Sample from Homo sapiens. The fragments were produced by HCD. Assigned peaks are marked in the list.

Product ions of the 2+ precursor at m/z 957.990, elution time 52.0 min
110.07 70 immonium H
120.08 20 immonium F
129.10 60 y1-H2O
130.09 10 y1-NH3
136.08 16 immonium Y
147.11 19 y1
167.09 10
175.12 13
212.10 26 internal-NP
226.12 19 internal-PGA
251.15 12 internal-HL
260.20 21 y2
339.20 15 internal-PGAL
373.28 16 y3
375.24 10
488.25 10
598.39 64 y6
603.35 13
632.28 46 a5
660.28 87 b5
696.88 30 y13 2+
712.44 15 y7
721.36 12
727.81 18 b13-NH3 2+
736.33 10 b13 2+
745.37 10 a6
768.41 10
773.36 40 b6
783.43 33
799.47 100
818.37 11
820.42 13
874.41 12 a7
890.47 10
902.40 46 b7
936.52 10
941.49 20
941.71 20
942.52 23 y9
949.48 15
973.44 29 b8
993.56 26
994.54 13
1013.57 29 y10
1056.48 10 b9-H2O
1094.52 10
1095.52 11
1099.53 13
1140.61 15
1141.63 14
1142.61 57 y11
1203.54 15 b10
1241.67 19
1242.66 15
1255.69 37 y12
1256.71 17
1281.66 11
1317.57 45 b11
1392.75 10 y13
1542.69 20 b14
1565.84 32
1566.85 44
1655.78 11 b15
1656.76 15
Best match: [-17.0265]-QYTFHLEATENPGALIK (prob. 90%)
Molecular formula: C88H131N21O27; Calculated mass: 1913.9523 Da; Cleavages seen: 11 of 16; From protein: Ribulose-phosphate 3-epimerase (RPE, Q96AT9); Organism: Homo sapiens